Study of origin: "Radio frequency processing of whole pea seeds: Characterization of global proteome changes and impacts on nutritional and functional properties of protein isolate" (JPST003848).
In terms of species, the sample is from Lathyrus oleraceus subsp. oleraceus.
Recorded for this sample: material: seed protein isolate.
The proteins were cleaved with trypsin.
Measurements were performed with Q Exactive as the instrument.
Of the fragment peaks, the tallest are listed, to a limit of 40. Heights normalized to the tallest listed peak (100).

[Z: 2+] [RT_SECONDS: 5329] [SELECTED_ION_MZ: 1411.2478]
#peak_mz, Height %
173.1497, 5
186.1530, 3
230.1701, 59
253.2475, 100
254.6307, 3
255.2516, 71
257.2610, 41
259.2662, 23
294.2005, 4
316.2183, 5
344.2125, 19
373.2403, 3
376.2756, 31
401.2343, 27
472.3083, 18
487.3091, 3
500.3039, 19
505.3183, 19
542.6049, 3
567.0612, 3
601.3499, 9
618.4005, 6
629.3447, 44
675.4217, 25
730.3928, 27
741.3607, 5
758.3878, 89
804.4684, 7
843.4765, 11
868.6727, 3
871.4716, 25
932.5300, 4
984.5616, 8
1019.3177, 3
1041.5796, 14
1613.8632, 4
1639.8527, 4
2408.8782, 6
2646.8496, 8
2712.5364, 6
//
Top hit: [+229.1629]-NGVEEILGLGSLSDFEQEGLEK[+229.1629]
Certainty: very strong
Elemental formula: C118[13C]8H203N27[15N]2O43
Calculated mass: 2820.4799 Da
Mass error: +0.4 ppm
Matched intensity: 63%
Cleavages seen: 15 of 21
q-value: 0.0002
Source protein: Malate dehydrogenase (KIW84_044187, A0A9D5AQ33)
Observed mass: 2820.481 Da
Order not fixed by the main ion series: L9-D14, F15-E16
Explained peaks:
y1: 376.2756
y2: 505.3183
y3: 618.4005
y4: 675.4217
y5: 804.4684
y6: 932.5300
b1: 344.2125
b2: 401.2343
b3: 500.3039
b4: 629.3447
b5: 758.3878
b6: 871.4716
b7: 984.5616
b8: 1041.5796
b14: 1613.8632
y2-H2O: 487.3091
b5-NH3: 741.3607
a1: 316.2183
a2: 373.2403
a3: 472.3083
a4: 601.3499
a5: 730.3928
a6: 843.4765
whole tag: 230.1701